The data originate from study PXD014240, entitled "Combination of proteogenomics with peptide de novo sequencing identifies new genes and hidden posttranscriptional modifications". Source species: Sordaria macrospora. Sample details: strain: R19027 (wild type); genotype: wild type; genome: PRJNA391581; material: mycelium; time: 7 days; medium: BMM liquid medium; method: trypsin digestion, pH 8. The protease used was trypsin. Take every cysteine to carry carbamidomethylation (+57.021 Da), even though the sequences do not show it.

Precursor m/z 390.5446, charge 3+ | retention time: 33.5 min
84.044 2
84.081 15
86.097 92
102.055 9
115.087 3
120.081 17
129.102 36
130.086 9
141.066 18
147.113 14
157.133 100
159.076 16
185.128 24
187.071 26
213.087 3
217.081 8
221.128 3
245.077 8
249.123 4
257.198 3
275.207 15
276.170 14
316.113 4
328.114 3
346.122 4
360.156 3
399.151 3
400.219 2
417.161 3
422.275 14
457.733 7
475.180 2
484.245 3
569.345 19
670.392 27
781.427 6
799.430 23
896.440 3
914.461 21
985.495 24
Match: ALADETFFKK (99%)
Modifications: none
Calculated monoisotopic mass: 1168.6128 Da
Precursor error: -0.7 ppm
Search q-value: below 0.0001
Marked peaks: 147.113 -> y1, 275.207 -> y2, 422.275 -> y3, 569.345 -> y4, 670.392 -> y5, 799.430 -> y6, 400.219 -> y6(2+), 914.461 -> y7, 457.733 -> y7(2+), 985.495 -> y8, 185.128 -> b2, 129.102 -> y1-H2O, 130.086 -> y1-NH3, 257.198 -> y2-H2O, 781.427 -> y6-H2O, 484.245 -> y8-H2O(2+), 157.133 -> a2, 159.076 -> AD-CO internal, 187.071 -> AD internal, 217.081 -> DE-CO internal, 221.128 -> TF-CO internal, 245.077 -> DE internal, 249.123 -> TF internal, 276.170 -> FK internal, 316.113 -> ADE internal, 328.114 -> DET-H2O internal, 346.122 -> DET internal, 417.161 -> ADET internal, 84.044 -> imm E-H2O, 84.081 -> imm K-NH3, 86.097 -> imm L/I, 102.055 -> imm E, 120.081 -> imm F